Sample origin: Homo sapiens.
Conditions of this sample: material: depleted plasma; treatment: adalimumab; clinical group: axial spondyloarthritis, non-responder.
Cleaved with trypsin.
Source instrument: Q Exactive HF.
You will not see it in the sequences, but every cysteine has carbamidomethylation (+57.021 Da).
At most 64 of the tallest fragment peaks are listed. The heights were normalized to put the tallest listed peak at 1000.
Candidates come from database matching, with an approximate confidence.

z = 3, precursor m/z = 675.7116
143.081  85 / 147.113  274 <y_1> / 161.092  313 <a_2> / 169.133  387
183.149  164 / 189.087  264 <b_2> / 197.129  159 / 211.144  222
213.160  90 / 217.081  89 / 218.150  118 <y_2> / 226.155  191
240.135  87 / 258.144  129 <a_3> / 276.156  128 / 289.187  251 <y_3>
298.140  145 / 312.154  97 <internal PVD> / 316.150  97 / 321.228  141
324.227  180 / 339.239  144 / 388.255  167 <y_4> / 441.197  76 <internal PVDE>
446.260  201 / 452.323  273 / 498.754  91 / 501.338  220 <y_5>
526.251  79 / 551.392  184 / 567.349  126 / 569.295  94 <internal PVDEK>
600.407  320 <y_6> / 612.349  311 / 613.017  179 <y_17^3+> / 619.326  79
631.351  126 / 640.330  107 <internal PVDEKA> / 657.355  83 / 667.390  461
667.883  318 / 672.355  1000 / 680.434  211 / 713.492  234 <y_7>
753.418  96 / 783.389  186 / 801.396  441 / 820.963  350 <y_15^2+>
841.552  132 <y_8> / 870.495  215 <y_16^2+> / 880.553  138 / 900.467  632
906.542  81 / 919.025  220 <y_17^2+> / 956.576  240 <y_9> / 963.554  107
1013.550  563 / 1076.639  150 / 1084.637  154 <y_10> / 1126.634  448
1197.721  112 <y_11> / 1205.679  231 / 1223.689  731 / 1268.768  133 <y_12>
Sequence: TSPVDEKALQDQLVLVAAK, probability 0.99
Mods: none
Formula: C89H153N23O30
Monoisotopic mass: 2024.1154 Da
Precursor mass error: -1.2 ppm
Explained intensity: 31%
Cleavages seen: 15 of 18
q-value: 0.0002
Protein: Angiotensinogen (AGT, P01019)
Organism: Homo sapiens